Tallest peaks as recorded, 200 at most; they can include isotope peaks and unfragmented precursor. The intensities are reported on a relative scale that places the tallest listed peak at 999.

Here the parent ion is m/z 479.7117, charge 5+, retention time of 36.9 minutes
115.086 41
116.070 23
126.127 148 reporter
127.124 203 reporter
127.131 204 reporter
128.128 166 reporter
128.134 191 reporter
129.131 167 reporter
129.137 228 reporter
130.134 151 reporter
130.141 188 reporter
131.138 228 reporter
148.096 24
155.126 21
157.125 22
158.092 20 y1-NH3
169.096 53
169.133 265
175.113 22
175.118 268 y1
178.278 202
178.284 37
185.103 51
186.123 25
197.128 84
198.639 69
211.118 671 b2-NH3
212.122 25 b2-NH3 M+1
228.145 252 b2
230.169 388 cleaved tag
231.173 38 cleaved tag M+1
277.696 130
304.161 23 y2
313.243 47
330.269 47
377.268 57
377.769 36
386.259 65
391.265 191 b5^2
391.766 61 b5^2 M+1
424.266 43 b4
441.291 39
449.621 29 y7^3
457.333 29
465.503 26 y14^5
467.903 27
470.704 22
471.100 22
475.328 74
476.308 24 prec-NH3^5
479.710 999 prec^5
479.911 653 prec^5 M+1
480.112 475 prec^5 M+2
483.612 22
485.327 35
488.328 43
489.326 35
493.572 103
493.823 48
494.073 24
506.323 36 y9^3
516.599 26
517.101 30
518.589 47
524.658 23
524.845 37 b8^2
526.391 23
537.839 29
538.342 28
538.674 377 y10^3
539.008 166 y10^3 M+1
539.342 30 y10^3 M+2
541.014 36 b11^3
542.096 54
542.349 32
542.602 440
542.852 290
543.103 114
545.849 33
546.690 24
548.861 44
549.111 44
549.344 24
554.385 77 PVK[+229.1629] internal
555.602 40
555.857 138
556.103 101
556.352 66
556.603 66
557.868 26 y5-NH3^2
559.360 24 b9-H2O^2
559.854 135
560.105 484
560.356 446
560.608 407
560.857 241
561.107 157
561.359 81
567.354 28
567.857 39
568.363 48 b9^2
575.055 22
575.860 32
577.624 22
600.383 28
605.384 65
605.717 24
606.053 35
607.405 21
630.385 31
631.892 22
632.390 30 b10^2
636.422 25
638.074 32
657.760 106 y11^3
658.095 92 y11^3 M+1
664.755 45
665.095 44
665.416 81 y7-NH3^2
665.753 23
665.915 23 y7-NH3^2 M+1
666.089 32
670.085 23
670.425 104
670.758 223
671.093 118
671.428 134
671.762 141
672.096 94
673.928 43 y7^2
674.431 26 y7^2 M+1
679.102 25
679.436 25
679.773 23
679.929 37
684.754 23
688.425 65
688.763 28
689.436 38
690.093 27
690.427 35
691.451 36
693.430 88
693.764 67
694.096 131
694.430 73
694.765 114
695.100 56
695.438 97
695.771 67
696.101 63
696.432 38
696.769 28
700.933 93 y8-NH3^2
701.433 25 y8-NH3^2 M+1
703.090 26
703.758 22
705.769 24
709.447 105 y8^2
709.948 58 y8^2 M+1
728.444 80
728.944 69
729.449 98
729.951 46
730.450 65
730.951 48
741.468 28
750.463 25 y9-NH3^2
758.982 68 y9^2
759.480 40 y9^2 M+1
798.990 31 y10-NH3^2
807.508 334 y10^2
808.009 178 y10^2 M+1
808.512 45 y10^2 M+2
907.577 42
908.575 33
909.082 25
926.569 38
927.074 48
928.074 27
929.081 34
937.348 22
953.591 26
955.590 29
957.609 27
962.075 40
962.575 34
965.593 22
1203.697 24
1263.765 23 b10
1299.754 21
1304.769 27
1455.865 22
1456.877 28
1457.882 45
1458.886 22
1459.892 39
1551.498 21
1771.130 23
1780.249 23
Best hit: ARPVK[+229.1629]PVASQK[+229.1629]K[+229.1629]LER
Chance of being right: 0.99
Modifications: a TMT 6/10/11-plex tag on K5, a TMT 6/10/11-plex tag on K11 and a TMT 6/10/11-plex tag on K12
Calculated mass: 2393.5203 Da
Precursor mass error: +0.8 ppm
Backbone bonds with an ion: 12 of 14
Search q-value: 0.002
Order taken from the database: P3-V4, K12-L13

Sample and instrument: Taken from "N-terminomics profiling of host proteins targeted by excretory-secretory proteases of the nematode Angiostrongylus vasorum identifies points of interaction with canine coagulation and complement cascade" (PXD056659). Species listed for the study: Canis lupus familiaris and Angiostrongylus vasorum. Experimental condition: material: plasma (citrate); health: healthy; tmt channels: Angiostrongylus vasorum ESP-treated and PBS control, 5 dogs each; extract: post-polymer N-terminal peptides (TAILS). The protease here was trypsin. Fragmentation: HCD; instrument: Orbitrap Fusion Lumos.